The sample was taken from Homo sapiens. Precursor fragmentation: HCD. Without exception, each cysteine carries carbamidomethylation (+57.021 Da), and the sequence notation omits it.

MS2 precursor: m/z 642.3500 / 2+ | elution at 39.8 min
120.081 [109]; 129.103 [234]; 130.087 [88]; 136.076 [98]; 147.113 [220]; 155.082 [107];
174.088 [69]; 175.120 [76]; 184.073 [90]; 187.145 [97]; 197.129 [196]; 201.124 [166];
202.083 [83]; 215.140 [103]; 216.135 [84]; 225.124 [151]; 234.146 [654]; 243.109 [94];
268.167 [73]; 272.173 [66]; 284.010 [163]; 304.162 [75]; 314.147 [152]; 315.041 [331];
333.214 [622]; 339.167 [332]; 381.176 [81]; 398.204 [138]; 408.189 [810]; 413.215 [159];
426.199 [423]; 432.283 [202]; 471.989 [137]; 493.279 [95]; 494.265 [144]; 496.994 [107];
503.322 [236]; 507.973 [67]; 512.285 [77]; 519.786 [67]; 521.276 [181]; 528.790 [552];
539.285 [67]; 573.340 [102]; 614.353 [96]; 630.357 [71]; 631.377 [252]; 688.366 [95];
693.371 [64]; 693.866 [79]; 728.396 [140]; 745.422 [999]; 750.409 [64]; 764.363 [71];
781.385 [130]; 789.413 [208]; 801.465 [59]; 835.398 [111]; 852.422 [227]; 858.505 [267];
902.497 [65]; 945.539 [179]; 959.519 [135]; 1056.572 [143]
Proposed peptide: [Gln->pyro-Glu]-QLNSLNQAVVSK (confident)
Mods: cyclisation to pyroglutamate on the N-terminus; Chemical formula: C55H94N16O19; Precursor mass error: -2.1 ppm; Cleavages seen: 10 of 11; Neutral mass: 1282.685 Da
Explained peaks:
120.081 [109] unassigned; 129.103 [234] y1-H2O; 130.087 [88] y1-NH3; 136.076 [98] unassigned; 147.113 [220] y1; 155.082 [107] unassigned;
174.088 [69] NS-CO internal; 175.120 [76] unassigned; 184.073 [90] NS-H2O internal; 187.145 [97] unassigned; 197.129 [196] a2; 201.124 [166] SL internal;
202.083 [83] NS internal; 215.140 [103] unassigned; 216.135 [84] y2-H2O; 225.124 [151] b2; 234.146 [654] y2; 243.109 [94] NQ internal;
268.167 [73] unassigned; 272.173 [66] unassigned; 284.010 [163] unassigned; 304.162 [75] unassigned; 314.147 [152] NQA internal; 315.041 [331] unassigned;
333.214 [622] y3; 339.167 [332] b3; 381.176 [81] unassigned; 398.204 [138] a4; 408.189 [810] b4-H2O; 413.215 [159] NQAV internal;
426.199 [423] b4; 432.283 [202] y4; 471.989 [137] unassigned; 493.279 [95] unassigned; 494.265 [144] unassigned; 496.994 [107] unassigned;
503.322 [236] y5; 507.973 [67] unassigned; 512.285 [77] unassigned; 519.786 [67] unassigned; 521.276 [181] b5-H2O; 528.790 [552] unassigned;
539.285 [67] b5; 573.340 [102] unassigned; 614.353 [96] y6-NH3; 630.357 [71] unassigned; 631.377 [252] y6; 688.366 [95] unassigned;
693.371 [64] unassigned; 693.866 [79] unassigned; 728.396 [140] y7-NH3; 745.422 [999] y7; 750.409 [64] unassigned; 764.363 [71] b7-NH3;
781.385 [130] b7; 789.413 [208] unassigned; 801.465 [59] unassigned; 835.398 [111] b8-NH3; 852.422 [227] b8; 858.505 [267] y8;
902.497 [65] unassigned; 945.539 [179] y9; 959.519 [135] unassigned; 1056.572 [143] unassigned